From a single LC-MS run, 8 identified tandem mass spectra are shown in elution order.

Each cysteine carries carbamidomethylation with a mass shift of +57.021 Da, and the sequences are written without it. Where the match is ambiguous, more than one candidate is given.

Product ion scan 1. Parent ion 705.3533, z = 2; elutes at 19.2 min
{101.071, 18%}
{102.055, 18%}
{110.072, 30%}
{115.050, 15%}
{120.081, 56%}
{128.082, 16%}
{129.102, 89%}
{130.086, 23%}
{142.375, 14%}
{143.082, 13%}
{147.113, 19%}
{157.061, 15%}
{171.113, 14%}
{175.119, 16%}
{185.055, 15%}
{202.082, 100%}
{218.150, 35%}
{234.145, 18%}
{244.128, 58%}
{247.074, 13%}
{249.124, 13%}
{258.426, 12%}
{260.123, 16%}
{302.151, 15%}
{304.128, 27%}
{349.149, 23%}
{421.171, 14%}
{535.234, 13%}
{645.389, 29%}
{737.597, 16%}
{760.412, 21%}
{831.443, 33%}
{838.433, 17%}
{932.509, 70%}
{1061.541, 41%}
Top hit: SNFETADGELKAK (confidence 0.99)
Modified residues: none
Explained peaks:
202.082  b2+
129.102  y1-H2O+
932.509  y9+
120.081  immonium F
1061.541  y10+
218.150  y2+
831.443  y8+
645.389  y6+
349.149  b3+
130.086  y1-NH3+
760.412  y7+
147.113  y1+
102.055  immonium E
185.055  b2-NH3+

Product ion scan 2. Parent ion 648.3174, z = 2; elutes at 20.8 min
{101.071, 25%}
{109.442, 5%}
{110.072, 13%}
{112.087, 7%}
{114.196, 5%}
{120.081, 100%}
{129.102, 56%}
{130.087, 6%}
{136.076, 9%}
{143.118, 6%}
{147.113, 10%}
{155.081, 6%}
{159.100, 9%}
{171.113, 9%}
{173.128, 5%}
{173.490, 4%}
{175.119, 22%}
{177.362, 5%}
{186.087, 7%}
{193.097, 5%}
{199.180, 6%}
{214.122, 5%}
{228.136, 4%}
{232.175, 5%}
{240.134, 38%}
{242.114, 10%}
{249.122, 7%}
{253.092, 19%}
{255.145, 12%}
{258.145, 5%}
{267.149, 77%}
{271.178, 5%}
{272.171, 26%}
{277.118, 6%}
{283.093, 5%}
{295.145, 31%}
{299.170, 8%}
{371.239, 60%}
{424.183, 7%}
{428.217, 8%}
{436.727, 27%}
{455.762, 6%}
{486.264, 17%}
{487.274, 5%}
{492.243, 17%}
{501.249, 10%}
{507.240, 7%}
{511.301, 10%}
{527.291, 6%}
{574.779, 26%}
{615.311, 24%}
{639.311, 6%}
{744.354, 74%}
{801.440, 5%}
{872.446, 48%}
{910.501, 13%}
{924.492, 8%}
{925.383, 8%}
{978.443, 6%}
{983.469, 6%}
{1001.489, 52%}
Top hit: FFEKEEDVPR (confidence 0.99)
Modified residues: none
Explained peaks:
120.081  immonium F
267.149  a2+
744.354  y6+
371.239  y3+
1001.489  y8+
872.446  y7+
240.134  internal EK-H2O
295.145  b2+
436.727  y7++
272.171  y2+
574.779  y9++
615.311  y5+
175.119  y1+
486.264  y4+
492.243  y8-H2O++
255.145  y2-NH3+
501.249  y8++
925.383  b7+
428.217  y7-NH3++
424.183  b3+
249.122  internal FE-CO
112.087  immonium R-NH3
639.311  p-H2O++
983.469  y8-H2O+
277.118  internal FE
258.145  internal EK

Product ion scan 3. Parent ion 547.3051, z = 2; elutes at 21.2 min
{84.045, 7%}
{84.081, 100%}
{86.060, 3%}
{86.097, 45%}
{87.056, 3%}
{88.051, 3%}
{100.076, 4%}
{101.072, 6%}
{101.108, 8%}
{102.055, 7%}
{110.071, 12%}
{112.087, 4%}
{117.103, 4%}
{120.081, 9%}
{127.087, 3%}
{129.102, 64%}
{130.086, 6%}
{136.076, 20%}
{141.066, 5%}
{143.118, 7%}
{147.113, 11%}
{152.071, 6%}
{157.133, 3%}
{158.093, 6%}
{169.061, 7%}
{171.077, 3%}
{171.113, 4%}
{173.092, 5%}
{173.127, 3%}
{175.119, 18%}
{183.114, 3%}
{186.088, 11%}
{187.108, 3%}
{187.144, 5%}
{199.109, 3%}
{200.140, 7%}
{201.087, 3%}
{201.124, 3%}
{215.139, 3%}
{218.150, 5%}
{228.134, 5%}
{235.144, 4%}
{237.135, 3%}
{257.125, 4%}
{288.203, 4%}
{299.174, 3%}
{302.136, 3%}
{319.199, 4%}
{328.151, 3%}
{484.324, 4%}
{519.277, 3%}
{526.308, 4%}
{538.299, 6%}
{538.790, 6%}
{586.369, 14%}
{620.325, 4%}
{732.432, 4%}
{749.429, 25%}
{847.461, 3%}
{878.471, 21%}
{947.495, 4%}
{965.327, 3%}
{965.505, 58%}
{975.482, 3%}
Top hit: KSEYGLQLR (confidence 0.99)
Modified residues: none
Explained peaks:
84.081  immonium K-NH3
965.505  y8+
86.097  immonium L/I
749.429  y6+
878.471  y7+
136.076  immonium Y
175.119  y1+
586.369  y5+
101.108  a1+
84.045  immonium E-H2O
102.055  immonium E
538.299  p-H2O++
101.072  immonium Q
158.093  y1-NH3+
538.790  p-NH3++
288.203  y2+
112.087  immonium R-NH3
947.495  y8-H2O+
328.151  b3-NH3+
199.109  b2-NH3+

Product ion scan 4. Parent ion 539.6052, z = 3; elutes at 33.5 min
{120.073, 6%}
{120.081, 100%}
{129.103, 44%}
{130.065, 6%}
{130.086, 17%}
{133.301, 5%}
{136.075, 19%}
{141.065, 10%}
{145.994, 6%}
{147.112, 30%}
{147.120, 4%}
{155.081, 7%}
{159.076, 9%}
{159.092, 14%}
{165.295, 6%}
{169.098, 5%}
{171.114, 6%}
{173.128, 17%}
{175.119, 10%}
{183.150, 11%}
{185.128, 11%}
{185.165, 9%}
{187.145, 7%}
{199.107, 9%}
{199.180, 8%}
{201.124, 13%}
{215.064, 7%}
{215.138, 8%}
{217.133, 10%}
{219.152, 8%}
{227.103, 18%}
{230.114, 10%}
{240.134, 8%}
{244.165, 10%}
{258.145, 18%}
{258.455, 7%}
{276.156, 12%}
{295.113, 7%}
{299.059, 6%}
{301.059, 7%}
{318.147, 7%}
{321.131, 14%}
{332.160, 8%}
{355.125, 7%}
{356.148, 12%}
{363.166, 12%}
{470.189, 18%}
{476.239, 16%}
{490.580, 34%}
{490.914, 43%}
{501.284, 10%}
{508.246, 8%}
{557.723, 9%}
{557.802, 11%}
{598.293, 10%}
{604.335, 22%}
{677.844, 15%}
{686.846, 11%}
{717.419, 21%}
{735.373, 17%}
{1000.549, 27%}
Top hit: FPEENPWLKAEEK (confidence 0.99)
Modified residues: none
Explained peaks:
120.081  immonium F
129.103  y1-H2O+
147.112  y1+
1000.549  y8+
604.335  y5+
717.419  y6+
470.189  internal PEEN
258.145  y2-H2O+
227.103  internal PE
130.086  y1-NH3+
735.373  y12++
476.239  y4+
677.844  y11-H2O++
159.092  immonium W
356.148  internal PEE
276.156  y2+
557.802  y9++
686.846  y11++
217.133  a2+
598.293  b10-NH3++
199.107  internal PE-CO

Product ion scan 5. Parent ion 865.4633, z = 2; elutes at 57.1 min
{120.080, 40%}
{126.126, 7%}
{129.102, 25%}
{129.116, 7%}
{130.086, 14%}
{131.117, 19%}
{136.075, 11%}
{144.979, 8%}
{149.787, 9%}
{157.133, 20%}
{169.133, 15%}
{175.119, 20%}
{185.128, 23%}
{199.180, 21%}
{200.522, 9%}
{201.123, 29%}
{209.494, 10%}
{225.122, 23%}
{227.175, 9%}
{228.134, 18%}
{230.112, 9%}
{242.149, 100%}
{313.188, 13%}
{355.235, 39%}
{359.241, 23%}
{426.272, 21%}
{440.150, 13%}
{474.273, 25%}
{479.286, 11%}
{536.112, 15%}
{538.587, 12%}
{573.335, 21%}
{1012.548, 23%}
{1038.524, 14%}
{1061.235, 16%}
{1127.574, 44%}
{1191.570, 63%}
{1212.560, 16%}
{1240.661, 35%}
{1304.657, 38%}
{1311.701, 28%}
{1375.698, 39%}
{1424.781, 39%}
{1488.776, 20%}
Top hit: LQLALDEM[+15.9949]NLVDALR (confidence 0.99)
Modified residues: oxidation on M8
Explained peaks:
242.149  b2+
1191.570  y10+
1127.574  y10-CH4SO+
1375.698  y12+
355.235  b3+
1424.781  y13-CH4SO+
1304.657  y11+
1240.661  y11-CH4SO+
1311.701  y12-CH4SO+
474.273  y4+
185.128  internal LA
359.241  y3+
1012.548  y9-CH4SO+
225.122  b2-NH3+
426.272  b4+
573.335  y5+
1488.776  y13+
157.133  internal LA-CO
175.119  y1+
228.134  internal NL
313.188  internal QLA

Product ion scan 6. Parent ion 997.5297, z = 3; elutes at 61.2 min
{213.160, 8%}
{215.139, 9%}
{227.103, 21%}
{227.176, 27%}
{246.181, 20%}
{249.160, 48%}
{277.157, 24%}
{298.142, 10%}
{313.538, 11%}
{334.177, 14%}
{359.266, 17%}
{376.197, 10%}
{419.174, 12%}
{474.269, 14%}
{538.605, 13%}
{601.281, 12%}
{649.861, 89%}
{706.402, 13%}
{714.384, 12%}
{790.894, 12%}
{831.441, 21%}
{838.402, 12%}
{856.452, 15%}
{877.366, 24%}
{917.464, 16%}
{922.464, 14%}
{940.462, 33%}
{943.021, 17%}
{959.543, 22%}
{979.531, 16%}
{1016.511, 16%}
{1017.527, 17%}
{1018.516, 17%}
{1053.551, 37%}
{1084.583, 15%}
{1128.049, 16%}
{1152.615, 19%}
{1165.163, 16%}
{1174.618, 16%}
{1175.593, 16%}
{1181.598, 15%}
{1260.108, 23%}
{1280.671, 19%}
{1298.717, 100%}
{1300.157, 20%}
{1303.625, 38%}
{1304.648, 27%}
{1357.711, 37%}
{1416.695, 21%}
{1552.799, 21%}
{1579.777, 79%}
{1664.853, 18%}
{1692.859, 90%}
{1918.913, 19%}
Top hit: LYGVDDIRLEEFELPEIKDDEILVK (confidence 0.90)
Modified residues: none
Explained peaks:
1298.717  y11+
1692.859  b14+
649.861  y11++
1579.777  b13+
249.160  a2+
1357.711  y23++
227.176  internal IL
277.157  b2+
1260.108  b21++
959.543  y8+
831.441  y7+
227.103  internal PE
246.181  y2+
1918.913  b16+
1664.853  a14+
359.266  y3+
1016.511  b17++
1174.618  b10+
334.177  b3+
706.402  y12++
838.402  b14-NH3++
213.160  internal LV

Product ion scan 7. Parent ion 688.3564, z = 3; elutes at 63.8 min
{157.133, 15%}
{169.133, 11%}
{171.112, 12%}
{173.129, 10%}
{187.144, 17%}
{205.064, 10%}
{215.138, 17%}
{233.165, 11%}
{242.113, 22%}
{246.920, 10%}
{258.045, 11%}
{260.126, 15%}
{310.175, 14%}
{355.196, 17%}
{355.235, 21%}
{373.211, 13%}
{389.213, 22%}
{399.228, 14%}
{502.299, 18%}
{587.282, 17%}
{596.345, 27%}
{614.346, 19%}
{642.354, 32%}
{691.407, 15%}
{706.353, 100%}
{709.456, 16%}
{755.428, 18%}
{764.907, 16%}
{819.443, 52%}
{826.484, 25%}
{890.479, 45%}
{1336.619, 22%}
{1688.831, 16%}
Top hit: ASTIAGLIADEMALGM[+15.9949]INQK (confidence 0.90)
Modified residues: oxidation on M16
Explained peaks:
706.353  y6+
819.443  y7+
890.479  y8+
642.354  y6-CH4SO+
596.345  b7-H2O+
826.484  y8-CH4SO+
1336.619  y12+
242.113  b3-H2O+
389.213  y3+
355.235  internal IAGL
614.346  b7+
502.299  y4+
355.196  b4-H2O+
215.138  internal TI
187.144  internal TI-CO
260.126  b3+
373.211  b4+
171.112  internal GL
205.064  internal GM[+15.9949]

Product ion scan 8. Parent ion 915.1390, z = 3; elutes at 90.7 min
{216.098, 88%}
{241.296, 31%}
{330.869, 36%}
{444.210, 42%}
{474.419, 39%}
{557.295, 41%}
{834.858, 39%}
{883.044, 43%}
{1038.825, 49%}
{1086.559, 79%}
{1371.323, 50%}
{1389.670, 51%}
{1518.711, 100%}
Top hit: TNIDLISLAGQVETMAADFEHLNIK (confidence 0.90)
Modified residues: none
Explained peaks:
1518.711  y13+
216.098  b2+
1086.559  y9+
1389.670  y12+
444.210  b4+
557.295  b5+

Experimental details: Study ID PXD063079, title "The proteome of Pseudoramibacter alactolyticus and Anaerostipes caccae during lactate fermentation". The study covers Anaerostipes caccae and Pseudoramibacter alactolyticus. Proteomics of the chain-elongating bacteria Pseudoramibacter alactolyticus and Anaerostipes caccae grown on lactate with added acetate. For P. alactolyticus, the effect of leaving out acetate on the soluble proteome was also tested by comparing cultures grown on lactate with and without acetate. Conditions of this sample: material: cells; time: mid-exponential phase. Proteins were subjected to digestion with trypsin. Spectra were acquired by HCD fragmentation; the instrument was Q Exactive.